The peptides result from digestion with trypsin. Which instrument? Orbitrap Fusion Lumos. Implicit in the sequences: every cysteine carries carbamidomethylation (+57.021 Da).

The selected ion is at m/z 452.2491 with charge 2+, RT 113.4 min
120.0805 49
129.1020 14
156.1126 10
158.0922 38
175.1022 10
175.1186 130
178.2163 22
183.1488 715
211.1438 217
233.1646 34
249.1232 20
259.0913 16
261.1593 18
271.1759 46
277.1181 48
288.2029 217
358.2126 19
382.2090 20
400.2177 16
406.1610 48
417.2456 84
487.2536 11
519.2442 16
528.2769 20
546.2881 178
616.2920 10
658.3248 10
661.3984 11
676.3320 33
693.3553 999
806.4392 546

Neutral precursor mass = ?
Computed: 902.484 Da. Method: (m/z − 1.00728) × 2.

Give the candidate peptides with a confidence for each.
{"PLFEELR": "99%"}

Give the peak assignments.
120.0805 imm(F), 158.0922 y1-17, 175.1186 y1, 183.1488 a2, 211.1438 b2, 233.1646 int. LF-28, 249.1232 int. FE-28, 259.0913 int. EE, 261.1593 int. LF, 271.1759 y2-17, 277.1181 int. FE, 288.2029 y2, 358.2126 b3, 400.2177 y3-17, 406.1610 int. FEE, 417.2456 y3, 487.2536 b4, 519.2442 int. LFEE, 528.2769 y4-18, 546.2881 y4, 616.2920 b5, 676.3320 y5-17, 693.3553 y5, 806.4392 y6

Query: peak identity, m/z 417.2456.
You are looking at y3 at m/z 417.2456, which corresponds to the last 3 residues (ELR), charge 1+.